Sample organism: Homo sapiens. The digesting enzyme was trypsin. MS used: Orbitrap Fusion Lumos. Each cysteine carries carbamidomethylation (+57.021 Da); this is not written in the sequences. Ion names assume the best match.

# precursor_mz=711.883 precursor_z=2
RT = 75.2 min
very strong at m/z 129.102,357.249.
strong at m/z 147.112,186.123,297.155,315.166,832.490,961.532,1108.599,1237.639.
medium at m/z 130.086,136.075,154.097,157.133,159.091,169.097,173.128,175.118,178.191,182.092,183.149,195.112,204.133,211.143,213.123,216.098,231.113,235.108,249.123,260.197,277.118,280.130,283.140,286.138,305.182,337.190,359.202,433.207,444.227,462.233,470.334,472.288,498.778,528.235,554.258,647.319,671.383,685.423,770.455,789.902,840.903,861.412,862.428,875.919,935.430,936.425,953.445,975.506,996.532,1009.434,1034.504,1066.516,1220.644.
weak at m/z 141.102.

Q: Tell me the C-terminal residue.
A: Lysine (K).

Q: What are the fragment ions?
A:
147.112	y1 +K
260.197	y2 +L
357.249	y3 +P
470.334	y4 +L
685.423	y6 +SQ
832.490	y7 +F
961.532	y8 +E
1108.599	y9 +F
1237.639	y10 +E
186.123	b2 +GK
315.166	b3 +E
462.233	b4 +F
1066.516	b9
129.102	y1-H2O
130.086	y1-NH3
169.097	b2-NH3
297.155	b3-H2O
444.227	b4-H2O
935.430	b8-H2O
183.149	int(LP-CO)
211.143	int(LP)
216.098	int(SQ)
235.108	int(FS)
249.123	int(EF-CO)
277.118	int(EF)
936.425	b8-H2O isotope

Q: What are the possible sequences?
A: GKEFEFSQLPLK (prob. 0.99)
Likely also present: ETIELVHTEPTDVAQLPSR, charge 3, m/z 712.37; its peaks: y1 175.118, y3 359.202, y4 472.288, y6 671.383, y7 770.455